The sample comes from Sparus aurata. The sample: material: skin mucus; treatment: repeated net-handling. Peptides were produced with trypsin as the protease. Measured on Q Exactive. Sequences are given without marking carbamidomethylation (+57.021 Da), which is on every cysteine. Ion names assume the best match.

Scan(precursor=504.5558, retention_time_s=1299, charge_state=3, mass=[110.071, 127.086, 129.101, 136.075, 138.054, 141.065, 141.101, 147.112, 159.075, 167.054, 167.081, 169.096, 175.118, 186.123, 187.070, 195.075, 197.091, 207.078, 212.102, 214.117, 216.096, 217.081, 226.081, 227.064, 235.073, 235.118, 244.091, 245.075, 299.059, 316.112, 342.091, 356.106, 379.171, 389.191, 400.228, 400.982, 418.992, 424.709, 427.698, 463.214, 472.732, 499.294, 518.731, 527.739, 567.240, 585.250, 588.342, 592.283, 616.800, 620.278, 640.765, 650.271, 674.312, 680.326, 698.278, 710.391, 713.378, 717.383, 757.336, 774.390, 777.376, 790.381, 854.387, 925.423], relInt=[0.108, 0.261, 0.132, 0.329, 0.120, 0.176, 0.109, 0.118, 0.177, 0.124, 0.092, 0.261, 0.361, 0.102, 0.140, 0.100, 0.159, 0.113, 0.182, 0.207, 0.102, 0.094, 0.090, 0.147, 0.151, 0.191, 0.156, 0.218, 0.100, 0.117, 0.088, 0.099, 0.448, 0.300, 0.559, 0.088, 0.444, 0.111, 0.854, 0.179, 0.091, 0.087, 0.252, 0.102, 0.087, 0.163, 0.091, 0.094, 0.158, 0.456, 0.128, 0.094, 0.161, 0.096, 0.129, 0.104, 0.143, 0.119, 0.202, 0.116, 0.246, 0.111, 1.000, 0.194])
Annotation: y7 854.39 | y7 2+ 427.70 | y5 620.28 | y6 2+ 379.17 | y1 175.12 | internal AP 169.10 | y9-H2O 2+ 518.73 | internal ED 245.08 | b2 214.12 | y6 757.34 | y8 925.42 | internal PH 235.12 | y8 2+ 463.21 | y10 2+ 585.25 | b2-NH3 197.09 | internal NE 244.09 | internal ED-H2O 227.06 | y12-NH3 2+ 698.28 | y11-H2O 2+ 640.77 | internal DEA 316.11 | internal AP-CO 141.10 | imm(H) 110.07 | internal NE-CO 216.10 | y9 2+ 527.74 | a2 186.12 | internal ED-CO 217.08 | internal NE-H2O 226.08
Ranking: {"VNEDEAPHDCAVR": "confident"}
Elemental formula: C60H94N20O24S; Precursor error: -1.0 ppm; Matched intensity: 53%; Bonds covered: 8 of 12; Precursor neutral mass: 1510.646 Da